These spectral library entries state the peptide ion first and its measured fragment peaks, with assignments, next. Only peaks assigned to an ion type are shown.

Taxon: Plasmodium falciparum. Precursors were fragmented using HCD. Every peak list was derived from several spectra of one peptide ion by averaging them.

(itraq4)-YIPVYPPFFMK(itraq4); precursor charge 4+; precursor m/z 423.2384
104.053(8%) <imm(M)>
136.076(100%) <imm(Y)>
145.109(19%) <whole tag>
195.114(6%) <internal PP>
217.135(23%) <internal PF-CO>
245.130(15%) <internal PF>
280.178(9%) <a1>
291.216(83%) <y1>
308.174(31%) <b1>
342.183(9%) <internal PPF>
392.200(3%) <internal PFF>
393.263(7%) <a2>
421.259(76%) <b2>
455.755(10%) <y6++>
489.254(3%) <internal PPFF>
518.313(8%) <b3>
569.327(31%) <y3>
589.385(6%) <a4>
617.381(48%) <b4>
716.394(11%) <y4>
752.451(6%) <a5>
780.444(22%) <b5>
813.448(15%) <y5>
Reliability: 0.99

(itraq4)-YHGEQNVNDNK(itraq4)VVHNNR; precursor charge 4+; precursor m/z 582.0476
110.072(100%) <imm(H)>
145.109(33%) <whole tag>
175.119(40%) <y1>
223.120(46%) <b2++>
229.093(23%) <internal NN>
243.109(11%) <internal QN>
251.630(20%) <b3++>
252.109(20%) <internal HN>
270.635(14%) <y4++>
289.162(11%) <y2>
308.173(17%) <b1>
316.153(49%) <b4++>
380.181(87%) <b5++>
403.207(29%) <y3>
428.690(41%) <b6-NH3++>
437.204(81%) <b6++>
445.232(28%) <b2>
505.803(18%) <y7++>
523.235(13%) <y4-NH3>
540.265(73%) <y4>
562.825(86%) <y8++>
577.790(22%) <precursor-NH3++++>
578.042(20%) <precursor-NH3++++ 13C>
620.339(34%) <y9++>
631.297(48%) <b4>
639.332(47%) <y5>
668.841(23%) <y10-NH3++>
677.361(93%) <y10++>
726.894(46%) <y11++>
738.399(20%) <y6>
759.353(23%) <b5>
775.403(11%) <y12-NH3++>
783.912(26%) <y12++>
873.397(24%) <b6>
Reliability: 0.99

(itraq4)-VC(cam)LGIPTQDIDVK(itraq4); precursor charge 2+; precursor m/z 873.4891
145.108(24%) <whole tag>
244.177(6%) <b1>
291.215(77%) <y1>
331.142(6%) <internal C(cam)LG>
390.283(68%) <y2>
404.206(14%) <b2>
442.191(7%) <internal PTQD>
489.297(11%) <a3>
505.310(15%) <y3>
517.289(10%) <b3>
574.314(100%) <b4>
618.396(14%) <y4>
659.401(14%) <a5>
670.304(6%) <internal PTQDID>
687.398(28%) <b5>
733.423(6%) <y5>
1059.580(19%) <y8>
Reliability: 0.99

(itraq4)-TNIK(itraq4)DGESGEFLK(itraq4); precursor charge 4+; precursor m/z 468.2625
145.061(3%) <internal SG>
145.108(12%) <whole tag>
173.055(3%) <internal DG>
187.071(5%) <internal GE>
218.161(4%) <a1>
246.157(5%) <b1>
274.103(2%) <internal GES>
291.215(100%) <y1>
360.200(7%) <b2>
373.244(10%) <b4++>
388.232(3%) <internal K(itraq4)D>
404.299(53%) <y2>
430.758(25%) <b5++>
445.289(4%) <a3>
459.268(9%) <b6++>
473.285(3%) <b3>
523.790(20%) <b7++>
551.369(16%) <y3>
558.301(10%) <b8-H2O++>
567.307(11%) <b8++>
586.811(8%) <b9-H2O++>
595.817(19%) <b9++>
660.339(22%) <b10++>
662.401(2%) <y4-H2O>
Reliability: 0.99

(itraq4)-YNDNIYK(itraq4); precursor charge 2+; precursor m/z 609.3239
136.076(18%) <imm(Y)>
145.109(39%) <whole tag>
291.215(100%) <y1>
454.278(59%) <y2>
537.242(49%) <b3>
567.361(14%) <y3>
600.811(32%) <precursor-NH3++>
651.284(34%) <b4>
681.407(40%) <y4>
764.367(10%) <b5>
796.429(16%) <y5>
910.471(15%) <y6>
Reliability: 0.99